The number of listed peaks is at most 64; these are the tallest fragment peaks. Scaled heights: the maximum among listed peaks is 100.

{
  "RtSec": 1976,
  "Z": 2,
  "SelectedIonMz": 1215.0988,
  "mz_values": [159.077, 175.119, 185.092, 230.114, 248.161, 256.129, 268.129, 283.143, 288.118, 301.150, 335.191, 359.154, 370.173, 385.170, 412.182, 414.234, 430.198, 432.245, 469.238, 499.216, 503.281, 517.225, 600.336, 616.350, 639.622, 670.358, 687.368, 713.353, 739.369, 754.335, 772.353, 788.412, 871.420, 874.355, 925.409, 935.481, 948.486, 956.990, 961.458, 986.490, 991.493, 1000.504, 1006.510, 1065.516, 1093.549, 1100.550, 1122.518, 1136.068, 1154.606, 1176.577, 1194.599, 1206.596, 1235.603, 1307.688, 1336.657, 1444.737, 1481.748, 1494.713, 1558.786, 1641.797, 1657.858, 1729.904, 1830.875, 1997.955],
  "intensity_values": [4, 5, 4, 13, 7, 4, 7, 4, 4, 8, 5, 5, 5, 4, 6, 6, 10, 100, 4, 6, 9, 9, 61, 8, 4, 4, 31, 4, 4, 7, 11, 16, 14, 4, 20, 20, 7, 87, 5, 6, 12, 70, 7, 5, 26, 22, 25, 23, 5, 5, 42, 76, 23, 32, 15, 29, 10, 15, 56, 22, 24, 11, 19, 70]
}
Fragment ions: y2 +TK = 248.161; y3 +S = 335.191; y4 +P = 432.245; y5 +A = 503.281; y6 +P = 600.336; y7 +S = 687.368; y8 +T = 788.412; y9 +F = 935.481; y10 +A = 1006.510; y11 +S = 1093.549; y12 +T = 1194.599; y13 +L = 1307.688; y14 +H = 1444.737; y15 +N = 1558.786; y16 +V = 1657.858; y19++ +PSA = 956.990; y20++ +S = 1000.504; y22++ +AE = 1100.550; y23++ +A = 1136.068; b2 +SA = 159.077; b3 +A = 230.114; b4 +A = 301.150; b5 +E = 430.198; b6 +S = 517.225; b9 +PSA = 772.353; b10 +V = 871.420; b12 +NH = 1122.518; b13 +L = 1235.603; b14 +T = 1336.657; b16 +SA = 1494.713; b17 +F = 1641.797; b21 = 1997.955; y4-H2O = 414.234; y12-H2O = 1176.577; y19-NH3++ = 948.486; y20-H2O++ = 991.493; b4-H2O = 283.143; b5-H2O = 412.182; b6-H2O = 499.216; b9-H2O = 754.335; prec-NH3++ = 1206.596; internal SP = 185.092; internal PSA = 256.129; internal AES = 288.118; internal AAES = 359.154; internal AESP = 385.170; internal PSAVN = 469.238
Sequence: SAAAESPSAVNHLTSAFTSPAPSTK - secure, 99%
PTMs: none; Calculated mass: 2428.1870 Da; Precursor error: -1.6 ppm; Backbone bonds with an ion: 20 of 24; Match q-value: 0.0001; Measured neutral mass: 2428.183 Da

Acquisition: The origin of the sample is Arabidopsis thaliana. The digesting enzyme was trypsin. The instrument used was Q Exactive.